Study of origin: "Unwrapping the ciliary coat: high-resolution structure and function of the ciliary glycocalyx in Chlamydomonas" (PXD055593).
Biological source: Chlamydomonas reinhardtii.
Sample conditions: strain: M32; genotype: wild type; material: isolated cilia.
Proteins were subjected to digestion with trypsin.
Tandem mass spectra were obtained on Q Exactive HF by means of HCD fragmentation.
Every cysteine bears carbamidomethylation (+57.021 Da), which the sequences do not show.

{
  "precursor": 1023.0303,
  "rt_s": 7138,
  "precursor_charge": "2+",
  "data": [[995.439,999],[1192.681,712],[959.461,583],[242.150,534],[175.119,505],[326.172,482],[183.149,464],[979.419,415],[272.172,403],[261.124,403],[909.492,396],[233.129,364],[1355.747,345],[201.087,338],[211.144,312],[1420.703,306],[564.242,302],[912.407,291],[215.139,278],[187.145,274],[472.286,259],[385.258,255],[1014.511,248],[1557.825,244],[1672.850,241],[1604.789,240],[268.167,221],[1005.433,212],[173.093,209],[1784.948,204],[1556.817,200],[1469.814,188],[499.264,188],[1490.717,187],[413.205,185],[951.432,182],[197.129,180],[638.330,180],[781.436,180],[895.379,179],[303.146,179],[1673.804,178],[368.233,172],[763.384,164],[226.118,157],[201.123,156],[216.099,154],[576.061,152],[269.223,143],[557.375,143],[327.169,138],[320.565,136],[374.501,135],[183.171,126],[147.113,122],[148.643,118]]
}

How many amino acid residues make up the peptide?
The peptide is 18 residues long.

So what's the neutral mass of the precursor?
Mass (neutral) 2044.046 Da, computed as (m/z − 1.00728) × 2.

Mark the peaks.
175.119,y1+ +R
385.258,y3+ +PL
472.286,y4+ +S
781.436,y7+ +ATH
909.492,y8+ +Q
1192.681,y11+ +GII
1355.747,y12+ +Y
1469.814,y13+ +N
1556.817,y14+ +S
1784.948,y16+ +LD
261.124,b2+ +YP
368.233,y3-NH3+
233.129,a2+
1014.511,p-NH3++
326.172,PLD internal
413.205,PLDS internal
1557.825,y14+ M+1

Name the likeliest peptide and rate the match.
1. YPLDSNYGIIQATHSPLR (99%)

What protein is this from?
Uncharacterized protein (CHLRE_08g367250v5, A0A2K3DGY1), residues 1011 to 1028.

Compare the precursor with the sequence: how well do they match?
We calculate m/z 1023.0262, so the error is +4.0 ppm.

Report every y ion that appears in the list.
y1, y3, y4, y7, y8, y11, y12, y13, y14 and y16.

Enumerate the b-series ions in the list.
b2.